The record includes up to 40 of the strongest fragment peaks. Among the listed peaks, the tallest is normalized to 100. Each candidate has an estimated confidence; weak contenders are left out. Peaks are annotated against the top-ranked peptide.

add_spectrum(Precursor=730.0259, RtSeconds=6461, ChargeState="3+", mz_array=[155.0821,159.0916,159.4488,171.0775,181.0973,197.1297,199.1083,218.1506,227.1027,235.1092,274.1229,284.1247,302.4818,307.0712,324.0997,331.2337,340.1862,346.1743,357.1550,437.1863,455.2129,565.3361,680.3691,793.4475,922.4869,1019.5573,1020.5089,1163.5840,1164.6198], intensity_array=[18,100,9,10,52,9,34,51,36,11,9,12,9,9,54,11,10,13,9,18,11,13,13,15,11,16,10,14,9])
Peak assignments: 155.0821 int GP | 159.0916 Imm-W | 199.1083 int PE-CO | 218.1506 y2 | 227.1027 int PE | 235.1092 int AY | 274.1229 int C(cam)L | 284.1247 int GPE | 324.0997 b2 | 331.2337 y3 | 340.1862 int PEL | 437.1863 b3 | 455.2129 int PELD | 565.3361 y5 | 680.3691 y6 | 793.4475 y7 | 922.4869 y8 | 1019.5573 y9 | 1163.5840 y11
First choice: YC(cam)LITSWTSGPELDAYIAK
Certainty: 99%
Close rivals: none
Modifications: carbamidomethylation on C2
Calculated mass: 2187.0558 Da
Precursor mass error: +0.0 ppm
Residues whose order the peaks leave open: Y1-C2, I4-T8, S9-G10, A15-Y16, A18-K19

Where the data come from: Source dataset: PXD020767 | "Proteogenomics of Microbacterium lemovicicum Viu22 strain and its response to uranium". The sample was sourced from Microbacterium sp. LEw-1055. The sample: strain: Viu22. The digesting enzyme was trypsin. Instrument: Q Exactive HF.